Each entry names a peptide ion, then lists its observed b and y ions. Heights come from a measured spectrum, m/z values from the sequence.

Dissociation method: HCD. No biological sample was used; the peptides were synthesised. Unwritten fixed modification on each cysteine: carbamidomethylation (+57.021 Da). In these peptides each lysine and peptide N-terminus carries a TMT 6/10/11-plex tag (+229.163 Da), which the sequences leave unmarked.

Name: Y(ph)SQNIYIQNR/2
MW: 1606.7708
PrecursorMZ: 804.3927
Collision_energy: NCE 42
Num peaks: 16
175.119 78 y1
289.162 25 y2
417.220 30 y3
473.200 46 b1
530.305 21 y4
560.232 18 b2
688.290 26 b3
693.368 29 y5
802.333 100 b4
806.452 14 y6
915.417 43 b5
920.495 13 y7
1048.553 6 y8
1078.481 20 b6
1135.585 18 y9
1191.565 4 b7

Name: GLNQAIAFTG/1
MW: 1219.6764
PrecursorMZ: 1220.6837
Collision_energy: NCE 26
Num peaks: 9
287.192 1 b1
400.276 5 b2
514.319 8 b3
642.377 24 b4
713.414 57 b5
826.498 100 b6
897.536 84 b7
1044.604 72 b8
1145.652 42 b9

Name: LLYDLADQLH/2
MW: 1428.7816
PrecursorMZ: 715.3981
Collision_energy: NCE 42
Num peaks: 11
156.077 100 y1
269.161 10 y2
343.254 30 b1
456.338 28 b2
512.246 1 y4
619.402 11 b3
734.429 69 b4
847.513 15 b5
918.550 7 b6
1033.577 20 b7
1161.635 4 b8

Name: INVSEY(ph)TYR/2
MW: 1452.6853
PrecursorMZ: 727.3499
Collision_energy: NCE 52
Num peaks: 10
175.119 100 y1
338.182 24 y2
343.254 53 b1
439.230 7 y3
457.297 84 b2
556.366 24 b3
643.398 19 b4
682.260 4 y4
772.440 12 b5
898.334 2 y6

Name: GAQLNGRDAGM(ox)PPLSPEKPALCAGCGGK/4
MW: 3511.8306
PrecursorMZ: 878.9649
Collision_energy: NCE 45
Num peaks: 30
287.192 26 b1
358.229 35 b2
376.276 34 y1
433.297 24 y2
463.772 15 b7^2+
486.287 75 b3
490.319 57 y3
521.286 39 b8^2+
585.315 38 b10^2+
599.371 34 b4
650.349 28 y4
658.833 8 b11^2+
707.371 70 y5
713.414 37 b5
770.436 16 b6
778.408 55 y6
788.939 17 y11^2+
812.427 6 b14^2+
901.987 22 y13^2+
938.439 73 y7
945.503 16 y14^2+
1041.564 22 b8
1050.571 9 y16^2+
1051.523 41 y8
1052.544 18 y26^3+
1099.097 10 y17^2+
1112.601 10 b9
1122.560 26 y9
1169.622 8 b10
1219.612 100 y10

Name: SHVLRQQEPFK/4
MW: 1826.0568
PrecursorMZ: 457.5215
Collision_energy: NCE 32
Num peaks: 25
227.634 19 b2^2+
262.176 1 y2^2+
277.168 10 b3^2+
310.702 35 y3^2+
317.202 7 b1
317.529 2 b6^3+
333.710 2 b4^2+
360.215 30 b7^3+
376.276 90 y1
403.230 55 b8^3+
411.761 9 b5^2+
435.581 14 b9^3+
454.261 63 b2
475.790 13 b6^2+
523.344 75 y2
539.820 68 b7^2+
553.330 7 b3
581.333 8 y7^2+
604.341 100 b8^2+
620.397 89 y3
637.875 35 y8^2+
652.867 4 b9^2+
666.414 1 b4
687.409 9 y9^2+
749.440 1 y4

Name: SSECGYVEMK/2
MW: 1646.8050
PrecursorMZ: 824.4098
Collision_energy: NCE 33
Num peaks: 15
317.202 40 b1
376.276 100 y1
404.234 20 b2
507.316 73 y2
533.277 48 b3
636.359 52 y3
693.307 26 b4
735.427 39 y4
898.491 20 y5
913.392 48 b6
955.512 28 y6
1012.461 44 b7
1115.543 33 y7
1141.503 48 b8
1331.617 17 y9

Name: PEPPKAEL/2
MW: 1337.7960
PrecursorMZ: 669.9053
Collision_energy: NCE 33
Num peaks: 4
456.266 100 b2
539.837 14 b6^2+
604.358 43 b7^2+
883.545 86 y6

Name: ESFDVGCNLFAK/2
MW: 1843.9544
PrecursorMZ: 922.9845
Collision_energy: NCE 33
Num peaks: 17
359.213 33 b1
376.276 49 y1
446.245 15 b2
447.313 30 y2
593.313 6 b3
594.381 26 y3
707.465 7 y4
708.340 100 b4
807.409 24 b5
821.508 8 y5
864.430 7 b6
1038.560 23 y7
1137.629 31 y8
1251.588 17 b9
1398.656 8 b10
1469.693 7 b11
1486.756 6 y11

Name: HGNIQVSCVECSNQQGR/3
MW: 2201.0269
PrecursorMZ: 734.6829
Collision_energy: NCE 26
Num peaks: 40
175.119 4 y1
232.140 19 y2
269.650 7 b3^2+
326.192 11 b4^2+
360.199 13 y3
367.229 4 b1
390.222 100 b5^2+
424.251 1 b2
425.185 6 y7^2+
439.756 48 b6^2+
483.272 21 b7^2+
488.258 9 y4
489.707 3 y8^2+
538.294 12 b3
539.241 1 y9^2+
563.287 16 b8^2+
602.300 14 y5
612.821 9 b9^2+
619.256 5 y10^2+
651.378 24 b4
662.772 4 y11^2+
677.343 18 b10^2+
689.333 26 y6
757.358 5 b11^2+
779.436 31 b5
800.874 1 b12^2+
849.363 44 y7
857.896 2 b13^2+
878.505 26 b6
921.925 4 b14^2+
965.537 11 b7
978.406 60 y8
985.954 3 b15^2+
1077.474 24 y9
1125.567 5 b8
1224.636 5 b9
1237.505 15 y10
1324.537 26 y11
1353.678 3 b10
1423.605 7 y12

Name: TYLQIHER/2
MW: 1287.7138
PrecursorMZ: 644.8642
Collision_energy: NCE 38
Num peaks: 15
175.119 85 y1
304.162 13 y2
331.218 33 b1
441.220 16 y3
493.287 21 b6^2+
494.281 26 b2
554.305 13 y4
557.808 21 b7^2+
607.365 35 b3
682.363 9 y5
735.424 100 b4
795.447 17 y6
848.508 66 b5
958.510 37 y7
985.567 16 b6